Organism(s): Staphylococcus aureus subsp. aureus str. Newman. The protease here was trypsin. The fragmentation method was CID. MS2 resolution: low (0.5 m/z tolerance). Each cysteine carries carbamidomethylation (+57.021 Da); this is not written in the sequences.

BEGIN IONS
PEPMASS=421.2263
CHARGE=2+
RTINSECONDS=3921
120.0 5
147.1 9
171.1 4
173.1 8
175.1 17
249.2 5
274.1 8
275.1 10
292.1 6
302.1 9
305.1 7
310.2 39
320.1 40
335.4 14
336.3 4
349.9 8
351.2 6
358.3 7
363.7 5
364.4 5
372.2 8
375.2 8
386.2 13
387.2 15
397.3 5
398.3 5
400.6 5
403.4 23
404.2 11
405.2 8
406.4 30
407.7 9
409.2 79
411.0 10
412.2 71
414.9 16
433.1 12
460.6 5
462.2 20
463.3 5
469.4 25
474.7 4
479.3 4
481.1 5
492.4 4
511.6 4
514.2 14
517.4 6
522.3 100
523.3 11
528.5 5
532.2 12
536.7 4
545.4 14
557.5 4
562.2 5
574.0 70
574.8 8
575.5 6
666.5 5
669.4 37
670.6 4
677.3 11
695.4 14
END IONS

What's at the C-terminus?
It is lysine (K).

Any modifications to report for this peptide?
No modifications to list.

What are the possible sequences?
1. DGFIVYK	99%

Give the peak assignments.
120.0 [immonium F] | 147.1 [y1] | 173.1 [b2] | 302.1 [b3-18] | 310.2 [y2] | 320.1 [b3] | 335.4 [y5^2] | 363.7 [y6^2] | 409.2 [y3] | 412.2 [parent-18^2] | 433.1 [b4] | 514.2 [b5-18] | 522.3 [y4] | 523.3 [y4 M+1] | 532.2 [b5] | 669.4 [y5] | 670.6 [y5 M+1] | 677.3 [b6-18] | 695.4 [b6]

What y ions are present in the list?
y1, y2, y3, y4, y5 and y6.

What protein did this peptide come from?
UDP-N-acetylmuramoylalanine--D-glutamate ligase (murD, A6QG83), residues 254 to 260.